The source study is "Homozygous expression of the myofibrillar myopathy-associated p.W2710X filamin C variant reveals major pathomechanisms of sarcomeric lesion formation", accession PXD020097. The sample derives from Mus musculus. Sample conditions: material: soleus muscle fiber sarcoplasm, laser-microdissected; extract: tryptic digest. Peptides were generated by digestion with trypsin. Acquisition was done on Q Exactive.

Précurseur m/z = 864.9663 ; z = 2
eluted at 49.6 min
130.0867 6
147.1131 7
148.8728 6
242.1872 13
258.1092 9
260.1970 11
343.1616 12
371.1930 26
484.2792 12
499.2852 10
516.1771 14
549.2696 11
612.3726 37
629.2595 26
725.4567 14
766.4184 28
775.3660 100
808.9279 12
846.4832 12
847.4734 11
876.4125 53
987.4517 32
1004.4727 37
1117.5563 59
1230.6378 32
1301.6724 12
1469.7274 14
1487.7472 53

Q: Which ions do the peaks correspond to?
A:
m/z 147.1131: y_1
m/z 260.1970: y_2
m/z 549.2696: y_4
m/z 775.3660: y_6
m/z 876.4125: y_7
m/z 1004.4727: y_8
m/z 1117.5563: y_9
m/z 1230.6378: y_10
m/z 1301.6724: y_11
m/z 1487.7472: y_13
m/z 242.1872: b_2
m/z 499.2852: b_5
m/z 612.3726: b_6
m/z 725.4567: b_7
m/z 1469.7274: b_13
m/z 130.0867: y_1-NH3
m/z 987.4517: y_8-NH3
m/z 258.1092: internal GEA
m/z 371.1930: internal GEAL
m/z 516.1771: internal PEC[Carbamidomethyl]E
m/z 629.2595: internal PEC[Carbamidomethyl]EI

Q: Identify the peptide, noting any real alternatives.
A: LKGEALLQTPEC[Carbamidomethyl]EIK
Confidence: very strong, 99%

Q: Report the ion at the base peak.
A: mz=775.3660; ion=y_6; description=the last 6 residues (PECEIK), charge 1+

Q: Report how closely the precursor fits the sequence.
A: Calculation gives m/z 864.9637, hence an error of +3.0 ppm.

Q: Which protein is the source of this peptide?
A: Titin (Ttn, A2ASS6), residues 13930 to 13944.

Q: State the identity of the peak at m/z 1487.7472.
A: m/z 1487.7472 corresponds to y_13, i.e. the last 13 residues (GEALLQTPECEIK), charge 1+.